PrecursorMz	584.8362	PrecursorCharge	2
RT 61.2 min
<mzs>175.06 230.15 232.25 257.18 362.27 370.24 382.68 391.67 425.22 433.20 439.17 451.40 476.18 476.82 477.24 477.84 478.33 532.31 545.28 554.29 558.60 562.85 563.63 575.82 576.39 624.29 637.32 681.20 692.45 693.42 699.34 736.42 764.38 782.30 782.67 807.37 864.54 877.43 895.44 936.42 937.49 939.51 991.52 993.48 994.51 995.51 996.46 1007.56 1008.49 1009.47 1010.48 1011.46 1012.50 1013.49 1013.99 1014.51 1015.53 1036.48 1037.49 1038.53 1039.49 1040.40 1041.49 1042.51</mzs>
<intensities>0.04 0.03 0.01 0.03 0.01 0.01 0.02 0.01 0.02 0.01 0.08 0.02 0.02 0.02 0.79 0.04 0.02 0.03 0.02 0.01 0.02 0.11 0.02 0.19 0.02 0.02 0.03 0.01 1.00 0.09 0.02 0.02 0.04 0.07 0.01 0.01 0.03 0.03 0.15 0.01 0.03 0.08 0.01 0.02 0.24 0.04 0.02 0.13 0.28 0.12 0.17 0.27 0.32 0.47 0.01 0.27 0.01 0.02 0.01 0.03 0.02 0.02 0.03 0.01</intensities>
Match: [+304.2071]-GDFGTIVR
Est. probability: 99%
Modified residues: a TMTpro tag on the N-terminus; Precursor error: +0.5 ppm; Source protein: Nucleoside diphosphate kinase (ndk, A0A291Q8J3); Protein positions: 105-112; Protein's organism: Streptomyces formicae; Measured neutral mass: 1167.658 Da; Stretches of unproven order: G1-D2, G4-T5
Matched peaks: 175.06: y1; 692.45: y6; 477.24: b2; 624.29: b3; 782.30: b5; 895.44: b6; 994.51: b7; 257.18: y2-NH3; 764.38: b5-H2O; 877.43: b6-H2O; 575.82: p-H2O^2+; 693.42: y6 13C; 995.51: b7 13C

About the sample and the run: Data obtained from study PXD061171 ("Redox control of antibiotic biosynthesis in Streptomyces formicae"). Sample from Streptomyces formicae. Sample details: material: whole-cell biomass; medium: SFM agar; time: 5 days growth. Protease for the digest: trypsin. Setup: Orbitrap Eclipse, CID. Fragments were measured at unit resolution, so match them within 0.5 m/z.